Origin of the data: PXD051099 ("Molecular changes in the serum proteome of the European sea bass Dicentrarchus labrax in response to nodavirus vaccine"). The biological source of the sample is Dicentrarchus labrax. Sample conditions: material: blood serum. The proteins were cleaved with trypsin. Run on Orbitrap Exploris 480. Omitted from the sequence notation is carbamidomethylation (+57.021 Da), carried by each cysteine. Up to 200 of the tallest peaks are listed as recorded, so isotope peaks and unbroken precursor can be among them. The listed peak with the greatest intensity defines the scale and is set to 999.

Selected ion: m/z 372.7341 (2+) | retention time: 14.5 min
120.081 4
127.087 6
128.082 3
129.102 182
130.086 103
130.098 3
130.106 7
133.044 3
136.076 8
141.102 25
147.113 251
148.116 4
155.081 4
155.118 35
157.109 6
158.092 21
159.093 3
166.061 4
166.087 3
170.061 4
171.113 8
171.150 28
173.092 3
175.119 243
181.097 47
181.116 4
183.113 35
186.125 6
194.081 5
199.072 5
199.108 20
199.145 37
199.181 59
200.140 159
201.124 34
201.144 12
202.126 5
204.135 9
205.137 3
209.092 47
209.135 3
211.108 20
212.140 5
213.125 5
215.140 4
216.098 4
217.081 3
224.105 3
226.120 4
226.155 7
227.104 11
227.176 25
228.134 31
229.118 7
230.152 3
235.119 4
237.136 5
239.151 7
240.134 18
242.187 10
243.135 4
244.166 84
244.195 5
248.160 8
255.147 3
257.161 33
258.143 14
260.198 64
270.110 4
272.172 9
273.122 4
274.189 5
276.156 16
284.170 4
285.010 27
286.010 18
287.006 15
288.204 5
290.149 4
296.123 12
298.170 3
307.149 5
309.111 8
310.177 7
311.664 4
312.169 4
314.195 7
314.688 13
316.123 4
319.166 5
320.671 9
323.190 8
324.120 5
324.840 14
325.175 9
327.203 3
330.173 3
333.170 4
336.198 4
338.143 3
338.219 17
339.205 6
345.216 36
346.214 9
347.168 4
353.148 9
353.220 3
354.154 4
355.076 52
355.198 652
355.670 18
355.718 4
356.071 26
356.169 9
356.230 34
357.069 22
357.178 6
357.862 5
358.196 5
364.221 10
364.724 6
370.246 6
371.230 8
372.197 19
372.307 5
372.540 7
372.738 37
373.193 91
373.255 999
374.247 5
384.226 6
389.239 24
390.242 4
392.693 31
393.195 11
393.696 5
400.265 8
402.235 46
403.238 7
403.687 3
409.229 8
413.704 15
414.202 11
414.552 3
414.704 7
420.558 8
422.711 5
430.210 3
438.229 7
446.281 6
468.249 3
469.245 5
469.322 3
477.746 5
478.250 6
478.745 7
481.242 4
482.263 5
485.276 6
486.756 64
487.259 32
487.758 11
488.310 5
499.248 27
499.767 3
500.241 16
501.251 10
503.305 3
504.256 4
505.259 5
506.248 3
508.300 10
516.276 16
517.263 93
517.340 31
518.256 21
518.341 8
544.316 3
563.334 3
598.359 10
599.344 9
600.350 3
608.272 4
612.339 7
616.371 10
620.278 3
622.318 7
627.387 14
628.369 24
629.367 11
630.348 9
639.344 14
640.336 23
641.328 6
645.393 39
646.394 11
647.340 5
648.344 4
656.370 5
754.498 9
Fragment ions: [(147.11, "y1 +K"), (260.20, "y2 +L"), (488.31, "y4 +LD"), (616.37, "y6 +AG"), (200.14, "b2 +KA"), (257.16, "b3 +G"), (370.25, "b4 +L"), (485.28, "b5 +D"), (598.36, "b6 +L"), (129.10, "y1-H2O"), (130.09, "y1-NH3"), (242.19, "y2-H2O"), (358.20, "y3-NH3"), (599.34, "y6-NH3"), (183.11, "b2-NH3"), (239.15, "b3-H2O"), (240.13, "b3-NH3"), (353.22, "b4-NH3"), (468.25, "b5-NH3"), (364.22, "precursor-NH3++"), (372.74, "precursor++"), (357.18, "int AGLD"), (130.11, "y1-H2O isotope"), (148.12, "y1 isotope"), (201.14, "b2 isotope"), (364.72, "precursor-NH3++ isotope"), (600.35, "y6-NH3 isotope")]
Peptide matches:
- KAGLDLK (prob. 75%)
- VAKGELK (prob. 10%)
More than one sequence is compatible with the scan.
Observed mass: 743.454 Da